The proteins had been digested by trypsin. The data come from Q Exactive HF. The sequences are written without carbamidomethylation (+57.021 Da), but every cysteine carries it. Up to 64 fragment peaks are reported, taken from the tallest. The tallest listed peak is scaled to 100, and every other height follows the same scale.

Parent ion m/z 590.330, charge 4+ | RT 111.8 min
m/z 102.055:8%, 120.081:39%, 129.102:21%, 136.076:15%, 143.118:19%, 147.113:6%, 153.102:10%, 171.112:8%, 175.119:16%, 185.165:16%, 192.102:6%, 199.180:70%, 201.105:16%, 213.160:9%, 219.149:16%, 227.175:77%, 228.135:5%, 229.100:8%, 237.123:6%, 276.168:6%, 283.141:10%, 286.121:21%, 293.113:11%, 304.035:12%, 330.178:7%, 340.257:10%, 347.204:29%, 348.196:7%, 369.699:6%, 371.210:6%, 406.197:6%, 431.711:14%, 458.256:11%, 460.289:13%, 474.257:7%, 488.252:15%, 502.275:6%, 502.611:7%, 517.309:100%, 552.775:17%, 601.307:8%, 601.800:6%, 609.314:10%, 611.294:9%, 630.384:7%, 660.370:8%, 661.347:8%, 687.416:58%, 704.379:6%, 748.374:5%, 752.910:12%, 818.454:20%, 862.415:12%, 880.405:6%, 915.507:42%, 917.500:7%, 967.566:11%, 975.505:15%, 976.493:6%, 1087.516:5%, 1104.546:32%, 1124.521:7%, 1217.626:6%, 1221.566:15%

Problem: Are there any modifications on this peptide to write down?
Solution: No, none.

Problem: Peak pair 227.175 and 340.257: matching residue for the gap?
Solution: Gap: 113.082 | Match: leucine or isoleucine (L/I) | Residue mass: 113.084

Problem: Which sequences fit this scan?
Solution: LIIPANINHTNLEPMGIGIATR
Match probability: 0.99
Not ruled out: nothing close

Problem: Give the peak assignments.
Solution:
  517.31 y5
  227.18 b2
  199.18 a2
  687.42 y7
  915.51 y9
  347.20 y3
  286.12 internal-PMG
  818.45 y8
  143.12 internal-GI-28
  201.11 internal-PM-28
  175.12 y1
  460.29 y4
  458.26 y9(2+)
  283.14 internal-PAN
  340.26 b3
  229.10 internal-PM
  171.11 internal-GI
  102.06 imm. E
  330.18 y3-17
  276.17 y2
  228.14 internal-NI

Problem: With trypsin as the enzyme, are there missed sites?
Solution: No site was missed.

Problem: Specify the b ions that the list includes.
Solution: b2 and b3.